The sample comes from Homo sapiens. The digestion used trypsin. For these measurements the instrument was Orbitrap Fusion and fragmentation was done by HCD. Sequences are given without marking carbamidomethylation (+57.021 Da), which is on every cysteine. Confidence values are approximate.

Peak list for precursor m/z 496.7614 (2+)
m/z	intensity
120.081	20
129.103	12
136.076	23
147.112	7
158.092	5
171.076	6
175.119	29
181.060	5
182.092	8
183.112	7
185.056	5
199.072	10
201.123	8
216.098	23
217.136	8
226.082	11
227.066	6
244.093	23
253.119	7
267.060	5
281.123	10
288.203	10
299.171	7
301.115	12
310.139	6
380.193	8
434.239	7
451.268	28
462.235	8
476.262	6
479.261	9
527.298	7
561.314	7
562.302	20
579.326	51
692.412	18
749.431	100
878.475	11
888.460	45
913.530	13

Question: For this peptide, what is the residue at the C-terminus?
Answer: Arginine, i.e. R.

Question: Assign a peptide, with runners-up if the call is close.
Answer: NEGLAGLYR
Assignment confidence: almost certain, 99%
Lower-ranked matches: -

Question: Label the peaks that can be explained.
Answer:
136.08 → imm(Y)
158.09 → y1-NH3
175.12 → y1
216.10 → a2
226.08 → b2-H2O
227.07 → b2-NH3
244.09 → b2
299.17 → int. GLAG
301.12 → b3
434.24 → y3-NH3
451.27 → y3
562.30 → y5-NH3
579.33 → y5
692.41 → y6
749.43 → y7
878.48 → y8

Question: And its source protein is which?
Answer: Solute carrier family 25 member 48 (SLC25A48, Q6ZT89), residues 171 to 179.

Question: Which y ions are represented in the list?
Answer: y1, y3, y5, y6, y7 and y8.

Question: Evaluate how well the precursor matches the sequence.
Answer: That is an error of -0.4 ppm, since the calculated m/z is 496.7616.

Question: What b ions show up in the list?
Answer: b2 and b3.